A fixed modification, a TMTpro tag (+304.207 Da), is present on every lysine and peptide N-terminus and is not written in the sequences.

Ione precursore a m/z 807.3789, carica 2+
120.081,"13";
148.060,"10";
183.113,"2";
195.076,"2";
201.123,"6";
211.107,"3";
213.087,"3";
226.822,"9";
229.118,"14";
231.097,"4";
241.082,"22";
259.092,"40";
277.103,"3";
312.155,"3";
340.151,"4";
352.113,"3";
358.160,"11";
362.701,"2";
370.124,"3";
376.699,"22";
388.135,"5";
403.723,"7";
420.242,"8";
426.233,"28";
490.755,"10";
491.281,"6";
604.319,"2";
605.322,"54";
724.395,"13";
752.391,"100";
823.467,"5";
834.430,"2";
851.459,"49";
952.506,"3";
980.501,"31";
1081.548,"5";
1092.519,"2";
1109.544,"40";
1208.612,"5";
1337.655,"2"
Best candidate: DANFVEEVEEE, confident, 99%
Mods: only the fixed ones; Molecular formula: C63[13C]7H105N13[15N]2O28; Precursor mass error: +0.2 ppm; Matched intensity: 78%; Bond coverage: 10 of 10
Annotation:
120.081,immonium F
148.060,y1
201.123,internal-VE-CO
211.107,internal-VE-H2O
229.118,internal-VE
259.092,y2-H2O
277.103,y2
340.151,internal-VEE-H2O
358.160,internal-VEE
388.135,y3-H2O
420.242,b1
491.281,b2
605.322,b3
724.395,a4
752.391,b4
823.467,a5
834.430,b5-NH3
851.459,b5
952.506,a6
980.501,b6
1081.548,a7
1092.519,b7-NH3
1109.544,b7
1208.612,b8
1337.655,b9

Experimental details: Proteins were subjected to digestion with trypsin. Which instrument? Orbitrap Fusion Lumos.